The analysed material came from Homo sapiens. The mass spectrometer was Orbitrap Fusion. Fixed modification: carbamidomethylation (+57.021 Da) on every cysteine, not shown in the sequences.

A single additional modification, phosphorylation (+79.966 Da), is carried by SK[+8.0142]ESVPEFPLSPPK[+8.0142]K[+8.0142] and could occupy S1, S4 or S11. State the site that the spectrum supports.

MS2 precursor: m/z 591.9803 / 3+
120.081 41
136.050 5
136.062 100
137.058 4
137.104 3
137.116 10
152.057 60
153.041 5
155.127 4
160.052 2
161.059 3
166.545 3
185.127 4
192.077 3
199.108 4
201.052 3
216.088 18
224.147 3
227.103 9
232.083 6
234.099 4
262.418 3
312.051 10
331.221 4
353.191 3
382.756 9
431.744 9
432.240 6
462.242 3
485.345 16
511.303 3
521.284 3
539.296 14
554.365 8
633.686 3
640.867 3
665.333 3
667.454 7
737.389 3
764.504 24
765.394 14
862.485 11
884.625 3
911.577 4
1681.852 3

Placement on S11 fits b5 at 539.296, b7 at 765.394 and y7 at 862.485; placement on S4 does not. b5 at 539.296, b7 at 765.394 and y7 at 862.485 will fit S11 but will not fit S1. The site turns out to be S11: SK[+8.0142]ESVPEFPLS[+79.9663]PPK[+8.0142]K[+8.0142].

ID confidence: 0.99
Annotated peaks:
155.127,y1
485.345,y4
862.485,y7
431.744,y7^2
224.147,b2
353.191,b3
539.296,b5
765.394,b7
137.116,y1-H2O
554.365,y5-H3PO4
667.454,y6-H3PO4
764.504,y7-H3PO4
382.756,y7-H3PO4^2
911.577,y8-H3PO4
521.284,b5-H2O
511.303,a5
737.389,a7
331.221,internal PPK[+8.0142]
120.081,imm. F
432.240,y7^2 13C